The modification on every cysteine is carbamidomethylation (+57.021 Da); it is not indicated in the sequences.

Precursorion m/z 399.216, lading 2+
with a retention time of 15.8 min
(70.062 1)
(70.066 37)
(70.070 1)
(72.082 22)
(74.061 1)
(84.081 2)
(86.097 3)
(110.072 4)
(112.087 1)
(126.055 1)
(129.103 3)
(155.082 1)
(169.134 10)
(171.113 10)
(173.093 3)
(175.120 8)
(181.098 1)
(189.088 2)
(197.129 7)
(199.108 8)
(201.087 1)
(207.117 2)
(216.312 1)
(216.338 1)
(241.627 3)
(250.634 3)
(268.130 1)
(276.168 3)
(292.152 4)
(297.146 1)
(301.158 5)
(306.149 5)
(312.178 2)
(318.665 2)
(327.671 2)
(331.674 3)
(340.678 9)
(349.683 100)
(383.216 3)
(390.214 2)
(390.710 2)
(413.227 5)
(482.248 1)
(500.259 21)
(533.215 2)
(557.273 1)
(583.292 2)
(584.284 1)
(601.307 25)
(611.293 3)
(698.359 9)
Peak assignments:
mz,ion
175.120,y1 +R
276.168,y2 +T
413.227,y3 +H
500.259,y4 +S
250.634,y4^2
601.307,y5 +T
301.158,y5^2
698.359,y6 +P
349.683,y6^2
197.129,b2 +VP
482.248,y4-18
241.627,y4-18^2
583.292,y5-18
584.284,y5-17
292.152,y5-18^2
340.678,y6-18^2
169.134,a2
390.214,precursor-18^2
171.113,PT-28 internal
181.098,PT-18 internal
189.088,TS internal
199.108,PT internal
70.066,P immonium
72.082,V immonium
74.061,T immonium
110.072,H immonium
112.087,R-17 immonium
Peptide call: VPTSHTR
How sure: confident
Calculated monoisotopic mass: 796.4192 Da
Backbone bonds with an ion: 6 of 6
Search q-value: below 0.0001
Observed mass: 796.417 Da

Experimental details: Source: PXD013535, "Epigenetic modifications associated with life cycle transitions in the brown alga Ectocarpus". The biological material was derived from Ectocarpus siliculosus. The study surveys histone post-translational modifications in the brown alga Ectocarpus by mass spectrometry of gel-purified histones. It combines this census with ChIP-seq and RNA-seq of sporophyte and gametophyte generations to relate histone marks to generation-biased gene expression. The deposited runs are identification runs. Experimental condition: strain: Ec32; material: histones from isolated nuclei; extract: acid-extracted histones, SDS-PAGE gel band, protease digest. Digestion was done with trypsin. Setup: Q Exactive HF-X, HCD.